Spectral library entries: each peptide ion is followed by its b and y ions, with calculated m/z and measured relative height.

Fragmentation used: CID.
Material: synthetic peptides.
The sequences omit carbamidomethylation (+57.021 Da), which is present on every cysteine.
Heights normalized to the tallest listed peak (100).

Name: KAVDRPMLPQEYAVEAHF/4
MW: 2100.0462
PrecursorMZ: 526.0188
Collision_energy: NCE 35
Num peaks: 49
166.0863 4 y_1
200.1394 1 b_2
223.1344 1 b_6(3+)
252.1161 1 y_4(2+)
299.2078 1 b_3
301.6503 11 y_5(2+)
303.1452 1 y_2
304.5092 1 b_8(3+)
334.1979 1 b_6(2+)
337.1689 5 y_6(2+)
374.1823 8 y_3
379.5464 5 b_10(3+)
399.7182 1 b_7(2+)
414.2347 1 b_4
418.7005 8 y_7(2+)
483.2218 3 y_8(2+)
503.2249 27 y_4
547.2511 1 y_9(2+)
563.2802 1 y_14(3+)
568.8159 18 b_10(2+)
570.3358 4 b_5
576.6310 7 b_15(3+)
595.7775 1 y_10(2+)
600.3101 2 b_16(3+)
601.6225 2 y_15(3+)
602.2933 42 y_5
633.3372 100 b_11(2+)
634.6453 25 y_16(3+)
652.3195 1 y_11(2+)
658.3243 1 y_17(3+)
667.3886 1 b_6
673.3304 30 y_6
714.8688 25 b_12(2+)
750.3874 55 b_13(2+)
766.3661 1 y_13(2+)
798.4291 1 b_7
799.9216 5 b_14(2+)
836.3937 6 y_7
844.4167 1 y_14(2+)
864.4429 1 b_15(2+)
899.9614 1 b_16(2+)
901.9302 1 y_15(2+)
911.5131 1 b_8
951.4644 1 y_16(2+)
965.4363 2 y_8
968.4909 1 b_17(2+)
1008.5659 1 b_9
1093.4949 1 y_9
1136.6245 1 b_10

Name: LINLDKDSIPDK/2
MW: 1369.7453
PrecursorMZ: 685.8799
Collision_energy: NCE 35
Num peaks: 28
227.1754 6 b_2
262.1397 8 y_2
341.2183 28 b_3
349.2158 1 b_6(2+)
359.1925 100 y_3
406.7292 1 b_7(2+)
450.2453 1 b_8(2+)
454.3024 5 b_4
459.2324 1 y_8(2+)
472.2766 6 y_4
515.7744 1 y_9(2+)
555.3137 1 b_10(2+)
559.3086 43 y_5
569.3293 16 b_5
572.7958 70 y_10(2+)
629.3379 17 y_11(2+)
674.3356 13 y_6
697.4243 3 b_6
802.4305 24 y_7
812.4512 43 b_7
899.4833 12 b_8
917.4575 33 y_8
1012.5673 80 b_9
1030.5415 16 y_9
1109.6201 2 b_10
1144.5845 30 y_10
1224.6471 11 b_11
1257.6685 1 y_11

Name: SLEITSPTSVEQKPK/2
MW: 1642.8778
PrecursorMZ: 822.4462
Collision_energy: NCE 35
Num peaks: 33
244.1656 4 y_2
330.1660 12 b_3
372.2605 4 y_3
408.2347 1 y_7(2+)
443.2500 8 b_4
458.7585 1 y_8(2+)
500.3191 13 y_4
507.2849 7 y_9(2+)
544.2977 8 b_5
550.8010 7 y_10(2+)
601.3248 13 y_11(2+)
629.3617 14 y_5
631.3297 5 b_6
657.8668 31 y_12(2+)
700.8670 1 b_13(2+)
722.3881 33 y_13(2+)
728.3825 6 b_7
728.4301 6 y_6
778.9302 4 y_14(2+)
815.4622 5 y_7
829.4302 1 b_8
916.4622 5 b_9
916.5098 5 y_8
1013.5626 100 y_9
1015.5306 4 b_10
1100.5946 60 y_10
1144.5732 4 b_11
1201.6423 61 y_11
1272.6318 3 b_12
1314.7263 8 y_12
1400.7268 9 b_13
1443.7689 2 y_13
1497.7795 1 b_14

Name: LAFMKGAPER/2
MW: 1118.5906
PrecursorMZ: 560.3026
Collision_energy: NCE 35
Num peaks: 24
175.1190 6 y_1
185.1284 4 b_2
296.1698 1 b_5(2+)
304.1616 2 y_2
329.1876 4 y_6(2+)
332.1969 30 b_3
360.1991 1 b_7(2+)
394.7078 7 y_7(2+)
401.2143 15 y_3
463.2374 8 b_4
468.2420 69 y_8(2+)
472.2514 12 y_4
473.2468 3 b_9(2+)
503.7606 24 y_9(2+)
529.2729 100 y_5
591.3323 5 b_5
648.3538 5 b_6
657.3679 40 y_6
719.3909 11 b_7
788.4083 23 y_7
816.4437 1 b_8
935.4767 8 y_8
945.4863 10 b_9
1006.5139 1 y_9

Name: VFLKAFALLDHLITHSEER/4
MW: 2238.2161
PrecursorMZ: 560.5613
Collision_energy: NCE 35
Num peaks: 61
175.1190 7 y_1
217.1057 3 y_3(2+)
247.1441 34 b_2
280.1837 1 b_5(2+)
291.1471 2 y_7(3+)
304.1616 29 y_2
329.1512 13 y_5(2+)
353.7180 4 b_6(2+)
360.2282 9 b_3
374.5281 40 y_9(3+)
379.6750 12 y_6(2+)
389.2365 5 b_7(2+)
412.8704 22 y_10(3+)
419.2448 2 b_11(3+)
433.2041 17 y_3
436.2170 18 y_7(2+)
445.7786 9 b_8(2+)
450.5651 31 y_11(3+)
456.9395 7 b_12(3+)
488.2598 41 y_12(3+)
488.3231 41 b_4
492.7591 34 y_8(2+)
494.6342 29 b_13(3+)
502.3206 9 b_9(2+)
520.2361 78 y_4
528.3167 10 b_14(3+)
560.9617 1 y_14(3+)
561.2885 1 y_9(2+)
574.0030 15 b_15(3+)
584.6407 61 y_15(3+)
603.0137 26 b_16(3+)
618.8020 100 y_10(2+)
627.3390 85 y_16(3+)
628.3635 42 b_11(2+)
657.2951 20 y_5
675.3441 60 y_11(2+)
684.9055 17 b_12(2+)
689.0421 24 b_18(3+)
706.4286 8 b_6
714.0565 91 y_18(3+)
731.8860 42 y_12(2+)
741.4476 16 b_13(2+)
758.3428 36 y_6
767.4046 40 y_13(2+)
777.4658 39 b_7
791.9714 17 b_14(2+)
840.9388 25 y_14(2+)
860.5009 4 b_15(2+)
871.4268 27 y_7
876.4574 86 y_15(2+)
890.5499 44 b_8
940.5049 7 y_16(2+)
968.5382 2 b_17(2+)
984.5109 7 y_8
1003.6339 5 b_9
1070.5811 1 y_18(2+)
1118.6609 12 b_10
1121.5698 2 y_9
1236.5967 1 y_10
1255.7197 1 b_11
1462.7649 1 y_12

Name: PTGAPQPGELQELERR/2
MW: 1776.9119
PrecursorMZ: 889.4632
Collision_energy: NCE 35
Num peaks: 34
256.1292 3 b_3
327.1663 17 b_4
331.2201 16 y_2
424.2191 3 b_5
460.2627 2 y_3
552.2776 17 b_6
565.3016 3 y_9(2+)
573.3467 24 y_4
613.8280 16 y_10(2+)
649.3304 4 b_7
702.3893 9 y_5
706.3519 5 b_8
726.3837 100 y_12(2+)
761.9023 38 y_13(2+)
790.4130 64 y_14(2+)
802.4073 11 b_15(2+)
830.4479 9 y_6
835.3945 62 b_9
840.9368 38 y_15(2+)
943.5320 38 y_7
948.4785 6 b_10
1072.5746 6 y_8
1076.5371 8 b_11
1129.5961 3 y_9
1205.5797 16 b_12
1226.6488 29 y_10
1318.6637 4 b_13
1354.7074 2 y_11
1447.7063 14 b_14
1451.7601 4 y_12
1522.7972 1 y_13
1579.8187 1 y_14
1603.8075 32 b_15
1680.8663 1 y_15

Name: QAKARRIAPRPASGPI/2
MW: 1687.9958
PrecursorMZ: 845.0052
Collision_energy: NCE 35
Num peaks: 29
286.1761 1 y_3
328.1979 1 b_3
373.2082 1 y_4
397.7296 1 y_8(2+)
399.2350 1 b_4
448.2829 1 b_8(2+)
489.7902 1 y_10(2+)
541.2980 4 y_6
555.3362 4 b_5
574.8598 6 b_10(2+)
623.3862 1 b_11(2+)
645.8913 7 y_12(2+)
681.4099 2 y_13(2+)
697.3992 1 y_7
702.4208 1 b_13(2+)
711.4373 3 b_6
730.9315 3 b_14(2+)
745.4573 2 y_14(2+)
779.4579 17 b_15(2+)
794.4519 6 y_8
824.5213 100 b_7
865.4890 5 y_9
895.5585 2 b_8
978.5731 7 y_10
992.6112 1 b_9
1134.6742 9 y_11
1148.7123 2 b_10
1290.7753 1 y_12
1361.8124 1 y_13

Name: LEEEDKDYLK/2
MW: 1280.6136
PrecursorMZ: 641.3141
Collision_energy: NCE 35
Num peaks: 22
243.1339 25 b_2
260.1969 7 y_2
372.1765 7 b_3
391.2082 2 y_6(2+)
423.2602 63 y_3
455.7295 2 y_7(2+)
501.2191 5 b_4
511.7193 100 b_8(2+)
520.2507 76 y_8(2+)
538.2871 17 y_4
568.2613 3 b_9(2+)
584.7720 58 y_9(2+)
616.2460 25 b_5
666.3821 38 y_5
744.3410 8 b_6
781.4091 35 y_6
859.3680 66 b_7
910.4517 36 y_7
1022.4313 30 b_8
1039.4943 82 y_8
1135.5154 51 b_9
1168.5369 5 y_9

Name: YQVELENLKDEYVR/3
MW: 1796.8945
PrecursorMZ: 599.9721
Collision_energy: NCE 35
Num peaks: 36
175.1190 1 y_1
219.1290 1 y_3(2+)
274.1874 1 y_2
292.1292 23 b_2
341.1638 1 y_5(2+)
391.1976 5 b_3
405.2112 1 y_6(2+)
437.2507 1 y_3
461.7533 1 y_7(2+)
518.7747 3 y_8(2+)
520.2402 1 b_4
559.2980 1 b_9(2+)
566.2933 1 y_4
583.2960 7 y_9(2+)
616.8115 1 b_10(2+)
633.3243 1 b_5
639.8381 11 y_10(2+)
681.3203 3 y_5
681.3328 3 b_11(2+)
704.3594 40 y_11(2+)
753.8936 100 y_12(2+)
762.3668 1 b_6
762.8644 1 b_12(2+)
809.4152 16 y_6
812.3987 1 b_13(2+)
817.9229 6 y_13(2+)
876.4098 1 b_7
922.4993 1 y_7
989.4938 1 b_8
1036.5422 1 y_8
1117.5887 1 b_9
1165.5848 1 y_9
1232.6157 1 b_10
1278.6688 1 y_10
1361.6583 1 b_11
1407.7114 1 y_11

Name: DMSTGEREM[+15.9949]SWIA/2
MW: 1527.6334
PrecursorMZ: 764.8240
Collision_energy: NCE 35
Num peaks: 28
247.0747 1 b_2
334.1067 1 b_3
389.1634 2 b_7(2+)
389.2183 2 y_3
435.1544 1 b_4
476.2504 4 y_4
492.1759 1 b_5
519.2397 1 y_8(2+)
527.2025 1 b_9(2+)
598.2742 4 y_10(2+)
621.2184 1 b_6
623.2858 3 y_5
641.7902 6 y_11(2+)
663.7581 40 b_11(2+)
707.3105 5 y_12(2+)
720.3001 100 b_12(2+)
752.3284 4 y_6
777.3196 4 b_7
906.3622 3 b_8
908.4294 3 y_7
1037.4720 1 y_8
1053.3976 9 b_9
1094.4935 2 y_9
1140.4296 6 b_10
1195.5413 1 y_10
1282.5732 1 y_11
1326.5089 19 b_11
1439.5930 1 b_12

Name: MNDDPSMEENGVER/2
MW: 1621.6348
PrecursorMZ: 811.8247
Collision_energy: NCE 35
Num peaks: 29
246.0907 2 b_2
304.1616 4 y_2
361.1176 5 b_3
403.2299 1 y_3
460.2514 7 y_4
476.1446 29 b_4
482.2137 1 y_8(2+)
573.1973 2 b_5
574.2560 26 y_10(2+)
574.2944 26 y_5
631.7695 4 y_11(2+)
660.2294 4 b_6
689.2830 2 y_12(2+)
703.3369 18 y_6
746.3044 5 y_13(2+)
791.2698 12 b_7
832.3795 30 y_7
920.3124 9 b_8
963.4200 10 y_8
1049.3550 5 b_9
1050.4520 11 y_9
1147.5048 100 y_10
1163.3979 3 b_10
1220.4194 1 b_11
1262.5317 13 y_11
1319.4878 3 b_12
1377.5587 11 y_12
1448.5304 3 b_13
1491.6017 1 y_13

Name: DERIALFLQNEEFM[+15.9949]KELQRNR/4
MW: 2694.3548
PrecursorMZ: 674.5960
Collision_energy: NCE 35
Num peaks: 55
201.0926 4 b_3(2+)
223.1351 2 y_3(2+)
245.0768 3 b_2
272.4876 1 y_6(3+)
287.1644 4 y_4(2+)
289.1619 1 y_2
293.1532 2 b_5(2+)
343.7065 4 y_5(2+)
349.6952 2 b_6(2+)
364.1977 1 y_8(3+)
401.1779 5 b_3
408.2278 2 y_6(2+)
413.2205 1 y_9(3+)
423.2294 5 b_7(2+)
445.2630 4 y_3
456.2347 9 y_10(3+)
472.2752 4 y_7(2+)
479.7715 9 b_8(2+)
499.2489 6 y_11(3+)
514.2620 6 b_4
537.2632 13 y_12(3+)
543.8007 11 b_9(2+)
545.7929 11 y_8(2+)
573.3216 8 y_4
585.2991 20 b_5
617.6441 30 y_14(3+)
619.3271 20 y_9(2+)
627.6452 17 b_15(3+)
665.3435 62 b_11(2+)
683.8484 17 y_10(2+)
686.4056 8 y_5
698.3832 38 b_6
708.3541 6 b_17(3+)
728.0406 6 y_17(3+)
729.8648 6 b_12(2+)
748.3698 34 y_11(2+)
803.0740 9 b_19(3+)
803.3990 9 b_13(2+)
805.3912 100 y_12(2+)
841.0883 11 b_20(3+)
845.4516 57 b_7
860.7832 75 y_20(3+)
869.4205 77 y_13(2+)
876.9167 9 b_14(2+)
925.9625 27 y_14(2+)
943.5432 1 y_7
958.5356 21 b_8
999.4967 8 y_15(2+)
1005.4855 2 b_16(2+)
1062.0275 1 b_17(2+)
1086.5942 7 b_9
1091.5574 1 y_17(2+)
1200.6372 1 b_10
1458.7223 1 b_12
1605.7908 1 b_13

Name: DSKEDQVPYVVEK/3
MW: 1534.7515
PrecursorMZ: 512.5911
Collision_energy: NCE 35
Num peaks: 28
147.1128 1 y_1
166.0842 1 b_3(2+)
188.1155 1 y_3(2+)
203.0663 1 b_2
276.1554 1 y_2
331.1612 1 b_3
352.1483 7 b_6(2+)
367.7078 98 y_6(2+)
375.2238 1 y_3
401.6825 93 b_7(2+)
417.2420 5 y_7(2+)
450.2089 2 b_8(2+)
460.2038 1 b_4
474.2922 1 y_4
481.2713 1 y_8(2+)
531.7405 1 b_9(2+)
538.7848 1 y_9(2+)
575.2308 1 b_5
581.2748 1 b_10(2+)
603.3060 1 y_10(2+)
630.8090 4 b_11(2+)
637.3555 2 y_5
667.3535 3 y_11(2+)
695.3303 1 b_12(2+)
703.2893 33 b_6
734.4083 100 y_6
802.3577 35 b_7
833.4767 1 y_7

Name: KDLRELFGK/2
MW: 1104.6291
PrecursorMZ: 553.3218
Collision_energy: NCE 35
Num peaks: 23
204.1343 9 y_2
244.1292 15 b_2
257.1608 1 b_4(2+)
297.1683 1 y_5(2+)
321.6821 1 b_5(2+)
351.2027 11 y_3
357.2133 1 b_3
375.2189 1 y_6(2+)
378.2242 1 b_6(2+)
431.7609 100 y_7(2+)
451.7584 6 b_7(2+)
464.2867 8 y_4
480.2691 12 b_8(2+)
489.2744 68 y_8(2+)
513.3143 5 b_4
593.3293 3 y_5
642.3569 7 b_5
749.4304 3 y_6
755.4410 12 b_6
862.5145 66 y_7
902.5094 20 b_7
959.5309 15 b_8
977.5414 25 y_8